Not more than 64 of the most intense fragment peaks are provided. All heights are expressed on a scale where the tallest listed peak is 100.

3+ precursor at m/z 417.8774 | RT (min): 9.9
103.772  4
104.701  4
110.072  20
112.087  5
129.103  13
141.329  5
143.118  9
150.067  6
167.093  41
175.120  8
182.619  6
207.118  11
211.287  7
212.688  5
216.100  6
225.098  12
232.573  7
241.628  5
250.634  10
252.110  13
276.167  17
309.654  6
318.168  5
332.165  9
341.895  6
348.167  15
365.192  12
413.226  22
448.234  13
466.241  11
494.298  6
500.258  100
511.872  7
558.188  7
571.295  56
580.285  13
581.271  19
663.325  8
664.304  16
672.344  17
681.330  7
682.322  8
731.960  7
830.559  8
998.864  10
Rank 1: [+57.0215]-HGLTNTASHTR (0.55); or H[+57.0215]GLTNTASHTR (0.20)
These differ only in where the modification sits.
Fragment matches for the leading candidate: immonium H at 110.072, immonium R-NH3 at 112.087, a(1) at 167.093, y(1) at 175.120, y(3)²⁺ at 207.118, TN internal at 216.100, SH internal at 225.098, y(4)-H2O²⁺ at 241.628, y(4)²⁺ at 250.634, b(2) at 252.110, y(2) at 276.167, b(6)-H2O²⁺ at 332.165, b(3) at 365.192, y(3) at 413.226, b(4)-H2O at 448.234, b(4) at 466.241, y(4) at 500.258, y(5) at 571.295, b(5) at 580.285, b(6)-H2O at 663.325, b(6)-NH3 at 664.304, y(6) at 672.344, b(6) at 681.330

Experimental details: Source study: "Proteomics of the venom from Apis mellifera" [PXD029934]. Sample species: Apis mellifera. Conditions of this sample: material: crude venom. Digestion was done with trypsin. The measurements were made on Q Exactive HF-X.